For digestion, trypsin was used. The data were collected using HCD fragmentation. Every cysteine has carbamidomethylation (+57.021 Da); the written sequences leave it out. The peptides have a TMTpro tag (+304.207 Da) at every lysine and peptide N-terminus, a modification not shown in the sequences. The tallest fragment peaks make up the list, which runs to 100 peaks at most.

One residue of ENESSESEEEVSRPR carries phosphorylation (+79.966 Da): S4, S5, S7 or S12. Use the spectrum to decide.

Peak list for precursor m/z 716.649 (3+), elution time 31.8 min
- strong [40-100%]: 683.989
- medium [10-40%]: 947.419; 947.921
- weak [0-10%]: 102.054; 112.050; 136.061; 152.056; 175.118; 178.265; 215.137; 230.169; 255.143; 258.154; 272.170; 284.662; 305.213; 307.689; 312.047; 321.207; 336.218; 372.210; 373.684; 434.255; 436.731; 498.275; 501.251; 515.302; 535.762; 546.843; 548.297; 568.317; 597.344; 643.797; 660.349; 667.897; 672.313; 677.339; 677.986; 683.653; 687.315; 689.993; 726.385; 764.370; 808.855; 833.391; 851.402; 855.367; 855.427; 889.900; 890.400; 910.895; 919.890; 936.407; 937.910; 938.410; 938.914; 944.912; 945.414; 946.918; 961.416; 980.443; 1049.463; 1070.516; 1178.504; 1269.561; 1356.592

Fits S7, not S5: b5 at 851.402 and b6 at 980.443. Agreement with b4 at 764.370, b5 at 851.402 and b6 at 980.443 is found for S7 but not for S4. Localization to S7 is in line with y5++ at 307.689, y6++ at 372.210 and y7++ at 436.731; localization to S12 is not. The site turns out to be S7: ENESSES(+79.97)EEEVSRPR.

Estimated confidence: 99%
Fragment assignments:
m/z 683.99: precursor-H3PO4+++
m/z 434.26: b1
m/z 272.17: y2
m/z 677.34: b3
m/z 687.32: y12-H3PO4++
m/z 436.73: y7++
m/z 102.05: immonium E
m/z 498.28: y4-NH3
m/z 372.21: y6++
m/z 307.69: y5++
m/z 548.30: b2
m/z 764.37: b4
m/z 535.76: y9-H3PO4++
m/z 501.25: y8++
m/z 808.86: y14-H3PO4++
m/z 175.12: y1
m/z 851.40: b5
m/z 726.39: y6-NH3
m/z 258.15: y4++
m/z 890.40: b13-H3PO4++ iso1
m/z 1070.52: y9-H3PO4
m/z 980.44: b6
m/z 255.14: y2-NH3
m/z 855.43: y7-NH3
m/z 889.90: b13-H3PO4++
m/z 1178.50: b8-H3PO4
m/z 597.34: y5-NH3
m/z 515.30: y4
m/z 1049.46: b7-H3PO4
m/z 643.80: y11-H3PO4++
m/z 305.21: cleaved tag
m/z 833.39: b5-H2O